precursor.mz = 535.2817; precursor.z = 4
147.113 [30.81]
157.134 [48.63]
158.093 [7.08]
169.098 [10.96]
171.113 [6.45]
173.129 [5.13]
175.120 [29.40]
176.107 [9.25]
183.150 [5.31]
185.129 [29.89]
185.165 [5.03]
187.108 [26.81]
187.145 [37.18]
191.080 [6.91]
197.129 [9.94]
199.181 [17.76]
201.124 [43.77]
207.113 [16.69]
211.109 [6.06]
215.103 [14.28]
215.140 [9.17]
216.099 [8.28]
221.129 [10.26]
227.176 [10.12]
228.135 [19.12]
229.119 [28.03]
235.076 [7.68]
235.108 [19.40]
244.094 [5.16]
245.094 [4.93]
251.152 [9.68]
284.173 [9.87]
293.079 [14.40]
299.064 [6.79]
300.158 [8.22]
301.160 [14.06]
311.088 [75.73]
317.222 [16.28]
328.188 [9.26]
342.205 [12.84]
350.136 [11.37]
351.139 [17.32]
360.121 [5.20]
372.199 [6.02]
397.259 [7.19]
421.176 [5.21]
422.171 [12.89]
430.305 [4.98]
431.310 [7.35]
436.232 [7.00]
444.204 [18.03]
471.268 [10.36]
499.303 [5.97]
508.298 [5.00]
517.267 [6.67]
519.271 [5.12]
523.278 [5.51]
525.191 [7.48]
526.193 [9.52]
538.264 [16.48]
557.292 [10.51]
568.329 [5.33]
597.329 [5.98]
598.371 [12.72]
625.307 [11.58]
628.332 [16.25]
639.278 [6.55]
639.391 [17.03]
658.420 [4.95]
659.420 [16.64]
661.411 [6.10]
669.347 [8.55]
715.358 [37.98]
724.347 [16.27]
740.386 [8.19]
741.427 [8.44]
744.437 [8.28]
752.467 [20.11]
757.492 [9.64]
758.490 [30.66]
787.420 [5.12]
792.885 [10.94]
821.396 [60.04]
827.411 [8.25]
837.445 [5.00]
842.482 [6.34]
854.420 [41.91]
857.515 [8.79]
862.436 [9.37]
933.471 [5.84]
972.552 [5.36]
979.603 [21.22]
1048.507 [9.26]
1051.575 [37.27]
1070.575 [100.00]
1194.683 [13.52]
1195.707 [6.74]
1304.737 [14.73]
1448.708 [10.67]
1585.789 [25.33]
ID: VDILLHGDKVDAFSAIC(cam)HK
Reliability: 90%
Mods: carbamidomethylation on C17 | Monoisotopic mass: 2137.0990 Da | Matched intensity: 15% | Cleavages seen: 13 of 18 | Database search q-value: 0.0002 | Observed mass: 2137.098 Da | Order not fixed by the main ion series: V1-D2, G7-V10
Fragment ions: 147.113 is y1; 187.108 is a2; 215.103 is b2; 284.173 is y2; 328.188 is b3; 444.204 is y3; 557.292 is y4; 628.332 is y5; 715.358 is y6; 724.347 is y13²⁺; 792.885 is y14²⁺; 862.436 is y7; 933.471 is y8; 1048.507 is y9

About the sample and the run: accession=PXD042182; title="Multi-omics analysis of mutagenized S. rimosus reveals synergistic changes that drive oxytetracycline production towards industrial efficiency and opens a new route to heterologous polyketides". The sample was prepared from Streptomyces rimosus subsp. rimosus. Conditions of this sample: material: cells. Peptides were generated by digestion with trypsin. The instrument was Q Exactive HF. Multiply charged fragments may be listed at their singly charged m/z, since the data were charge-deconvoluted.